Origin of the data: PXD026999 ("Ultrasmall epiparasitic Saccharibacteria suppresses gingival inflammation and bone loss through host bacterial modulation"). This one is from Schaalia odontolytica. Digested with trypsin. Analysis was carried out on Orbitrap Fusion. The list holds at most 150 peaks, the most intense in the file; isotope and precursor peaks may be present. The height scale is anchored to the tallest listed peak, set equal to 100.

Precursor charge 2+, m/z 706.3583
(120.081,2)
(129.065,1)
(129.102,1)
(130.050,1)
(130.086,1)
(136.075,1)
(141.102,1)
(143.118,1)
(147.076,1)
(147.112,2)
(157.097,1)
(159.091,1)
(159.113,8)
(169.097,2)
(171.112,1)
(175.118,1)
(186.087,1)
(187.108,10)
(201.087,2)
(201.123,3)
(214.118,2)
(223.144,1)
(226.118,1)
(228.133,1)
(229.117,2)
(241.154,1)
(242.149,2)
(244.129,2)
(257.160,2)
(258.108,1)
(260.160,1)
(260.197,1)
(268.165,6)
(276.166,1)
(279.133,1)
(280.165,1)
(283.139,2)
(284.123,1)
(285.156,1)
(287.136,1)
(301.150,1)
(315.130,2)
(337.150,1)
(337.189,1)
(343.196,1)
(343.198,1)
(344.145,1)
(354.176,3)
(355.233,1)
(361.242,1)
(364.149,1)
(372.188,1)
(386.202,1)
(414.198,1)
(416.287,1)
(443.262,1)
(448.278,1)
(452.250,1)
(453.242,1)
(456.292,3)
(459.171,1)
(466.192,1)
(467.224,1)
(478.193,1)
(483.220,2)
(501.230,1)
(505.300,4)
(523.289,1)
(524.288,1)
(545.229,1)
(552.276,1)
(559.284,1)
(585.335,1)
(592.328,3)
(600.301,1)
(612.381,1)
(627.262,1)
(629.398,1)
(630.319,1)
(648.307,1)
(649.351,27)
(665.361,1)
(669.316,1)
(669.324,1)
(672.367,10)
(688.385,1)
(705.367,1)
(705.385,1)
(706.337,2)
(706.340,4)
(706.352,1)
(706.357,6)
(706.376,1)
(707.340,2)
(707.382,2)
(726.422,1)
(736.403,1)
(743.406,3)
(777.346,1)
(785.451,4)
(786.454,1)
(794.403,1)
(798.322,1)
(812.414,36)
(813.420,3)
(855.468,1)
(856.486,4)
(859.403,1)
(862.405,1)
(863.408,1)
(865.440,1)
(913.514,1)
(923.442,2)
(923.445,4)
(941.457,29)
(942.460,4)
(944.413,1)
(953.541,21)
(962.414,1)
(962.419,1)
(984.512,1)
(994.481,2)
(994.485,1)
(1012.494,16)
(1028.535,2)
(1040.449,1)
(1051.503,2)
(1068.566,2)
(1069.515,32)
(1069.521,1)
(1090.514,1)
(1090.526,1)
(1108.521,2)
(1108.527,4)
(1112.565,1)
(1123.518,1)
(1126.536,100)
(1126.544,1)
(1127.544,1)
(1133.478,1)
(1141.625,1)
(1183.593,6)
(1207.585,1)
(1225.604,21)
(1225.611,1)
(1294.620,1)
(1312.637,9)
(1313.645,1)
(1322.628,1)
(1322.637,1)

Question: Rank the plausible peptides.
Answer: VEDDPAISEPLAR
Probability: 99%

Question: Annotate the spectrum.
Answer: 175.118 -> y(1), 201.123 -> a(2), 229.117 -> b(2), 344.145 -> b(3), 456.292 -> y(4), 459.171 -> b(4), 585.335 -> y(5), 627.262 -> b(6), 648.307 -> y(12)-NH3++, 672.367 -> y(6), 706.357 -> prec++, 785.451 -> y(7), 786.454 -> y(7) isotope, 856.486 -> y(8), 953.541 -> y(9), 1068.566 -> y(10), 1183.593 -> y(11), 1294.620 -> y(12)-H2O, 1312.637 -> y(12), 1313.645 -> y(12) isotope

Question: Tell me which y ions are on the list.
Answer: y1, y4, y5, y6, y7, y8, y9, y10, y11 and y12.